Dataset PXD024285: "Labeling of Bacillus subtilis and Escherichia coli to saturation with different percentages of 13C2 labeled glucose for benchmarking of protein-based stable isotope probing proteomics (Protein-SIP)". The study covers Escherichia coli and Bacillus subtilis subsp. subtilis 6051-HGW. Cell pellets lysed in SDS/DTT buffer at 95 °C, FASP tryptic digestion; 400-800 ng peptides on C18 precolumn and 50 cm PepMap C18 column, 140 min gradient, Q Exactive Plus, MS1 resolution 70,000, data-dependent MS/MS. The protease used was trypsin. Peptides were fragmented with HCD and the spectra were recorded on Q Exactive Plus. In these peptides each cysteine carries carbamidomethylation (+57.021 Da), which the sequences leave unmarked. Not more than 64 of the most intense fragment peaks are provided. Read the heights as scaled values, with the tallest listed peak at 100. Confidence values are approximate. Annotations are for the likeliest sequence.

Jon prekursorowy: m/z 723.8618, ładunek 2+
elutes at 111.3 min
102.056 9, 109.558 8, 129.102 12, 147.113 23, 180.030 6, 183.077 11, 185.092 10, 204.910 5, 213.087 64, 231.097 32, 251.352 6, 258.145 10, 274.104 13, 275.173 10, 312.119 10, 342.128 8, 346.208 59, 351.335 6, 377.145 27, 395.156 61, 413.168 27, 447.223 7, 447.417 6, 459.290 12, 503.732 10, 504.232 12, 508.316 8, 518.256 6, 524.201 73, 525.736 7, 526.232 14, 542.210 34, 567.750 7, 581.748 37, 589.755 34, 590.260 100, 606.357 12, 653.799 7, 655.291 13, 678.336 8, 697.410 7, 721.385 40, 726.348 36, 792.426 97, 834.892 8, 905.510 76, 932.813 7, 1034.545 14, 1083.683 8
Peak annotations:
E immonium: 102.056
y_1-18: 129.102
y_1: 147.113
b_2: 183.077
internal ET-18: 213.087
internal ET: 231.097
y_2-17: 258.145
y_2: 275.173
b_3: 312.119
y_3: 346.208
b_4-18: 395.156
b_4: 413.168
internal IADF: 447.223
y_4: 459.290
b_5-18: 524.201
b_5: 542.210
y_5: 606.357
b_6: 655.291
y_6: 721.385
y_7: 792.426
y_8: 905.510
y_9: 1034.545
Interpretation: [-17.0265]-QAETEIADFIAQK [0.99]
Precursor mass error: +3.6 ppm | Share of listed intensity explained: 63% | Bond coverage: 11 of 12 | Source protein: Protein GnsA (gnsA, P0AC92) | Species: Escherichia coli | Neutral mass: 1445.709 Da